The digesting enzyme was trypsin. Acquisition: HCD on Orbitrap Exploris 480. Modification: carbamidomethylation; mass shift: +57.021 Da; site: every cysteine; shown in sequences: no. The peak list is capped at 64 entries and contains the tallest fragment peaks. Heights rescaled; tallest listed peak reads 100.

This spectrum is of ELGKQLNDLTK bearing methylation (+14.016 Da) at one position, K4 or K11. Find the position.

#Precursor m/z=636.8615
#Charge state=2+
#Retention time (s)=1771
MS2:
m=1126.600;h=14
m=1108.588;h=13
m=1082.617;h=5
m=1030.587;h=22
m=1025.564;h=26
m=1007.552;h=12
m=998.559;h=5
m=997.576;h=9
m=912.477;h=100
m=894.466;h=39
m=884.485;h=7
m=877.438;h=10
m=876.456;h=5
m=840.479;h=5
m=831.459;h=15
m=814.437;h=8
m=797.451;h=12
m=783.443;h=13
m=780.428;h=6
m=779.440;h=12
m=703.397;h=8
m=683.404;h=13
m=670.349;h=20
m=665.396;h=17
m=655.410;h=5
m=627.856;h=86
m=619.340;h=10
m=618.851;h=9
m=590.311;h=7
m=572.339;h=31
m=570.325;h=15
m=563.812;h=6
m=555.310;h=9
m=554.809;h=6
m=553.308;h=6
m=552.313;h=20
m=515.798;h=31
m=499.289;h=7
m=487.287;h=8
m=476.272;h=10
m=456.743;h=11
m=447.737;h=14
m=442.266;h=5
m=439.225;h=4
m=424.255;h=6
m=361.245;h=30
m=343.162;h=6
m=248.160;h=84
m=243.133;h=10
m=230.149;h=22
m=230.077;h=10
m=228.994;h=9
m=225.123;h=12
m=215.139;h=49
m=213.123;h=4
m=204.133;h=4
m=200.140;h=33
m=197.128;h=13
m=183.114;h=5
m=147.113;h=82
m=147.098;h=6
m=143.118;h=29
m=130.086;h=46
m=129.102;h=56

The assignment to K4 agrees with y1 at 147.113, y2 at 248.160 and b8 at 912.477, while the assignment to K11 does not. The site turns out to be K4: ELGK[Methyl]QLNDLTK.

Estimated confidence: 0.90
Assignments: 147.113 [y1 +K] | 248.160 [y2 +T] | 361.245 [y3 +L] | 476.272 [y4 +D] | 590.311 [y5 +N] | 703.397 [y6 +L] | 831.459 [y7 +Q] | 487.287 [y8^2+ +K[Methyl]] | 1030.587 [y9 +G] | 515.798 [y9^2+] | 572.339 [y10^2+ +L] | 243.133 [b2 +EL] | 442.266 [b4 +GK[Methyl]] | 570.325 [b5 +Q] | 683.404 [b6 +L] | 797.451 [b7 +N] | 912.477 [b8 +D] | 456.743 [b8^2+] | 1025.564 [b9 +L] | 1126.600 [b10 +T] | 563.812 [b10^2+] | 129.102 [y1-H2O] | 130.086 [y1-NH3] | 230.149 [y2-H2O] | 814.437 [y7-NH3] | 225.123 [b2-H2O] | 424.255 [b4-H2O] | 552.313 [b5-H2O] | 665.396 [b6-H2O] | 779.440 [b7-H2O] | 780.428 [b7-NH3] | 894.466 [b8-H2O] | 447.737 [b8-H2O^2+] | 1007.552 [b9-H2O] | 554.809 [b10-H2O^2+] | 215.139 [a2] | 655.410 [a6] | 884.485 [a8] | 627.856 [prec-H2O^2+] | 200.140 [internal-GK[Methyl]] | 230.077 [internal-ND] | 343.162 [internal-LND]